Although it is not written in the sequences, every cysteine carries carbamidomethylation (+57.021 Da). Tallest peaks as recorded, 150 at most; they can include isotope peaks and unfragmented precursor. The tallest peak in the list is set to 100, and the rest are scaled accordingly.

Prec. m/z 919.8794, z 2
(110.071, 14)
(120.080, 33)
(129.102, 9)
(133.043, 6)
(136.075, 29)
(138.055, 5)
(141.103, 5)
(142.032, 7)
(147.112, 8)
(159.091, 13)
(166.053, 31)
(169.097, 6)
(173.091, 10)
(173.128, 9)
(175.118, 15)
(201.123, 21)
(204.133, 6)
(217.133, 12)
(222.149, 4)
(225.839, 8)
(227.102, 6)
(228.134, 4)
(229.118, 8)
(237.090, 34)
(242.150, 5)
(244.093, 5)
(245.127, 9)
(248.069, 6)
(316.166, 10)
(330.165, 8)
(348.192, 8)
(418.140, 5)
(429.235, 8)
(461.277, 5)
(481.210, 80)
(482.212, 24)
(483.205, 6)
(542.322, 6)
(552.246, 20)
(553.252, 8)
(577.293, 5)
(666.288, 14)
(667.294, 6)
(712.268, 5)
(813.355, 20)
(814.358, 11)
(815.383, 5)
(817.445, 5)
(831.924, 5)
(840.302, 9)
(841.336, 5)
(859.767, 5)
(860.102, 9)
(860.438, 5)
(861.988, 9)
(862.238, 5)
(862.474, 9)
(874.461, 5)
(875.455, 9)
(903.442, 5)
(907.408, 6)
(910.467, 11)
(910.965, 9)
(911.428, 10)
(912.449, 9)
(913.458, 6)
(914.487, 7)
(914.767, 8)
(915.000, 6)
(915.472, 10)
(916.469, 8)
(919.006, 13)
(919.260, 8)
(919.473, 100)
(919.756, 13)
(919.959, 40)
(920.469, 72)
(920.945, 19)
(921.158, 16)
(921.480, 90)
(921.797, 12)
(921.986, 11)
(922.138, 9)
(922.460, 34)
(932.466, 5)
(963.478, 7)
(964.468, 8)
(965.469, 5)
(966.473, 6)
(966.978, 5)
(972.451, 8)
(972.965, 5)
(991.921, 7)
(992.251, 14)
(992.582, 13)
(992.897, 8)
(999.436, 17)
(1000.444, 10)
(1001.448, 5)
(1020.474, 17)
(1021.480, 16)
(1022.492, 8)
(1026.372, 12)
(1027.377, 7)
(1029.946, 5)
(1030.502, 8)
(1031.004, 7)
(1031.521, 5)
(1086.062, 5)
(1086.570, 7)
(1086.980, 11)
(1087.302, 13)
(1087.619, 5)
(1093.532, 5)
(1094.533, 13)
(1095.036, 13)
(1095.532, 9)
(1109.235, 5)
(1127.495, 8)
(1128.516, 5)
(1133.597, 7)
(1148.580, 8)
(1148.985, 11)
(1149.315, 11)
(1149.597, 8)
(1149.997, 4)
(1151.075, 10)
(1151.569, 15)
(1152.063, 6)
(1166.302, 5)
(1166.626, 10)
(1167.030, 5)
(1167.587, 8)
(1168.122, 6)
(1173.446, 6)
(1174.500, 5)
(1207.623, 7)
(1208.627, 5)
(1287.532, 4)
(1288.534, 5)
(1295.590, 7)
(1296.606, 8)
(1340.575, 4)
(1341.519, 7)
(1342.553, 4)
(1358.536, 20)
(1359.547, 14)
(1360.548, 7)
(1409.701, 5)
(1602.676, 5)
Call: SCSTFEQWFNAPFAM(+15.99)
How sure: 90%
Close rivals: none found
Modified residues: oxidation on M15; Bond coverage: 9 of 14; Neutral mass: 1837.744 Da; Order not fixed by the main ion series: S1-C2, S3-E6, P12-F13
Annotation: 166.053 -> y1, 237.090 -> y2, 481.210 -> y4, 552.246 -> y5, 666.288 -> y6, 813.355 -> y7, 999.436 -> y8, 1127.495 -> y9, 248.069 -> b2, 1358.536 -> b11, 1602.676 -> b13, 173.091 -> y2-CH4SO, 418.140 -> b4-H2O, 1341.519 -> b11-NH3, 316.166 -> internal-APF, 120.080 -> imm(F), 133.043 -> imm(C(cam)), 159.091 -> imm(W), 482.212 -> y4 M+1, 553.252 -> y5 M+1, 667.294 -> y6 M+1, 814.358 -> y7 M+1, 1000.444 -> y8 M+1, 1001.448 -> y8 M+2, 1359.547 -> b11 M+1, 1360.548 -> b11 M+2

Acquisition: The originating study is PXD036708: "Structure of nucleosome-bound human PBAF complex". This one is from Homo sapiens. Conditions of this sample: strain: Expi293F; material: purified recombinant PBAF complex bound to acetylated nucleosome; treatment: DSS cross-linking with ADP-BeF3. The sample was digested using trypsin. Fragmentation was carried out by HCD, with Q Exactive as the instrument.